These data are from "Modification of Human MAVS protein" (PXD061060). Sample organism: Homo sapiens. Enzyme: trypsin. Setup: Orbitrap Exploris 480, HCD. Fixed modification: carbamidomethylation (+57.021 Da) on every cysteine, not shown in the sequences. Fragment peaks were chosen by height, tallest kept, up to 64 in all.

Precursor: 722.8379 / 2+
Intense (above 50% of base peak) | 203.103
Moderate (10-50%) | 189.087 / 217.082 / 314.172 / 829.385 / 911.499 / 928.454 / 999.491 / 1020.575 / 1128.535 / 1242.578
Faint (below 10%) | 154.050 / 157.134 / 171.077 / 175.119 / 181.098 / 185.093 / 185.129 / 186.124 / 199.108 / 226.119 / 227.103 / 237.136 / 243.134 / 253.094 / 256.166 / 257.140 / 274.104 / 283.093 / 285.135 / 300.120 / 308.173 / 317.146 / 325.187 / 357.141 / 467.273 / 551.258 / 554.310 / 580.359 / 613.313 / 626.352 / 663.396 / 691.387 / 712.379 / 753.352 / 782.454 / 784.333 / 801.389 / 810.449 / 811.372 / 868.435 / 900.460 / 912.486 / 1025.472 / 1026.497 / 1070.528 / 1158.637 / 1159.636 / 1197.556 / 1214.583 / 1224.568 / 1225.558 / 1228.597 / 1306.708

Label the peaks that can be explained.
203.10  y2 +PS
317.15  y3 +N
753.35  y7
1070.53  y10 +FGI
1228.60  y12 +GT
217.08  b2 +SE
274.10  b3 +G
829.39  b8
928.45  b9 +V
999.49  b10 +A
1128.54  b11 +E
1242.58  b12 +N
185.09  y2-H2O
300.12  y3-NH3
357.14  b4-H2O
811.37  b8-H2O
1224.57  b12-H2O
1225.56  b12-NH3
189.09  a2
801.39  a8
900.46  a9
1214.58  a12
237.14  internal HV
308.17  internal GIH

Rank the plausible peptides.
SEGTFGIHVAENPS, 99%

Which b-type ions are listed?
b2, b3, b8, b9, b10, b11 and b12.

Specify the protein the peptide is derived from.
Mitochondrial antiviral-signaling protein (MAVS, Q7Z434), residues 462 to 475.

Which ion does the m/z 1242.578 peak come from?
The peak at m/z 1242.578 is the ion b12, which here means the first 12 residues (SEGTFGIHVAEN), charge 1+.

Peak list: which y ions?
y2, y3, y7, y10 and y12.